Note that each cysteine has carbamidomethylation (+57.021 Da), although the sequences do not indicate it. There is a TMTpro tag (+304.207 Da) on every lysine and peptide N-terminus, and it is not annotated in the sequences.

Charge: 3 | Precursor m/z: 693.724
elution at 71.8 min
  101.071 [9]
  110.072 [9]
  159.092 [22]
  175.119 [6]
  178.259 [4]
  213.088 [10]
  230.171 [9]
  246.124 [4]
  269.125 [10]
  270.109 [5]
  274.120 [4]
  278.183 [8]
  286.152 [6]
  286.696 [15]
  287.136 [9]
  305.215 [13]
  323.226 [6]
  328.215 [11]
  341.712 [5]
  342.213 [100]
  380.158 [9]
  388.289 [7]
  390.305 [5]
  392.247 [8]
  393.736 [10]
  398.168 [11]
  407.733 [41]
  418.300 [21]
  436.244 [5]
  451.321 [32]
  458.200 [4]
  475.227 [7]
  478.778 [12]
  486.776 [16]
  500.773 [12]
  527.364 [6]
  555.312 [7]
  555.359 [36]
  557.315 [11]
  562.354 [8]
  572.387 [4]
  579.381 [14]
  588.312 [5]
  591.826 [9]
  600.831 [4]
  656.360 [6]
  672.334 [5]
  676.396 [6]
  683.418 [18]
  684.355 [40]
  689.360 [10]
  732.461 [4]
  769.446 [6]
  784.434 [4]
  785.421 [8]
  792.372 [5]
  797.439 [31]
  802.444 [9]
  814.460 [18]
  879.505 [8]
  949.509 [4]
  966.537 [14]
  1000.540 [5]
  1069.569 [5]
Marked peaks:
immonium Q: 101.071
immonium H: 110.072
immonium W: 159.092
internal SW-CO: 246.124
internal SW: 274.120
b2++: 278.183
intact tag: 305.215
b3++: 342.213
a1: 390.305
b4++: 407.733
b1: 418.300
y1: 451.321
b5++: 500.773
a2: 527.364
b2: 555.359
b6++: 557.315
y2-NH3: 562.354
y2: 579.381
b7-H2O++: 591.826
b7++: 600.831
y3-NH3: 676.396
b3: 683.418
b4-NH3: 797.439
b4: 814.460
y4: 879.505
y5-NH3: 949.509
y5: 966.537
b5: 1000.540
Putative peptide: LHQMWLSWNQK [almost certain]
Explained intensity: 61% | Backbone bonds with an ion: 9 of 10 | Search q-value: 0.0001 | Source protein: Perilipin-3 (Plin3, Q9DBG5) | Residues: 301-311 | Species: Mus musculus | Measured neutral mass: 2078.150 Da

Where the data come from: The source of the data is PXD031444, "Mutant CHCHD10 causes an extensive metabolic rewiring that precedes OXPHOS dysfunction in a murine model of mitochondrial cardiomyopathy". Organism of origin: Mus musculus. Sample conditions: material: heart. Digestion was done with trypsin. Which instrument and fragmentation? Orbitrap Fusion Lumos and HCD.